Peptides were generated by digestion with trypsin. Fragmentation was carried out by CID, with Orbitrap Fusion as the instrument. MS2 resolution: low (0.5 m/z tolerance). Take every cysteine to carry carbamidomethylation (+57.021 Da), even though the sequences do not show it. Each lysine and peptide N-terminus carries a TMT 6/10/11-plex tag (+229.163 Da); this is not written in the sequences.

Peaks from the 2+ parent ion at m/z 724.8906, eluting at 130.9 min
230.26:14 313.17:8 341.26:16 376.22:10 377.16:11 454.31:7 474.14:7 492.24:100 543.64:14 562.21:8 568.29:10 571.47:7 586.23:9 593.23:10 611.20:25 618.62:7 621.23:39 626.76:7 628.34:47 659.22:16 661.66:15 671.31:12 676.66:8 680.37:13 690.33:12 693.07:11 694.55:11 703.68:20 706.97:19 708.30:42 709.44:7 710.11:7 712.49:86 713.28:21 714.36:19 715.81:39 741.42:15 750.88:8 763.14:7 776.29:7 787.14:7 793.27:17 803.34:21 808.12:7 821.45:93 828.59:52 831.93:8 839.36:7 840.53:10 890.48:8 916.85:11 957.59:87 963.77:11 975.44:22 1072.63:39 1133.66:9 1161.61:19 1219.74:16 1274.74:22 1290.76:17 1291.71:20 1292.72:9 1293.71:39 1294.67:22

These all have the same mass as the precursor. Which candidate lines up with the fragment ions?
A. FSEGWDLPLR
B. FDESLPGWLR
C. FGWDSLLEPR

B

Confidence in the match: 99%
Marked peaks: 492.24 = b2, 821.45 = b5, 957.59 = y8, 828.59 = y7, 628.34 = y5, 708.30 = b4, 715.81 = prec-H2O++, 621.23 = b3, 1072.63 = y9, 975.44 = b7, 1274.74 = b9, 803.34 = b5-H2O, 1161.61 = b8, 741.42 = y6, 680.37 = a4, 690.33 = b4-H2O, 377.16 = b1, 593.23 = a3, 890.48 = a6, 709.44 = b4 isotope